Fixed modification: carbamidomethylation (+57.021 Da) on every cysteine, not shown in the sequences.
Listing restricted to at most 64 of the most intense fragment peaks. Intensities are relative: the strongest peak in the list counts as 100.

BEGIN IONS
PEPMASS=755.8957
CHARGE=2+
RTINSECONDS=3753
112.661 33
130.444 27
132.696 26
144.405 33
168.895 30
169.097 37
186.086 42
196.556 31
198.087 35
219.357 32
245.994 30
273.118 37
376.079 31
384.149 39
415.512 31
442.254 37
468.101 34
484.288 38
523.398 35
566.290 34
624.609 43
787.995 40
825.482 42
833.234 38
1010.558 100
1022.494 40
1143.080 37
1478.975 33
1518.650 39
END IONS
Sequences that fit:
  EGSQVGQLIDSHIK (0.60)
Peak assignments: internal GSQ (273.12), b4-H2O (384.15), y4 (484.29), y7 (825.48), y9 (1010.56)

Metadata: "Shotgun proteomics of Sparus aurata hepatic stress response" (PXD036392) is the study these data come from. organism=Sparus aurata. Experimental condition: material: liver; trial: overcrowding; time: 54 days. Proteolytic enzyme: trypsin. Note that the instrument was Q Exactive.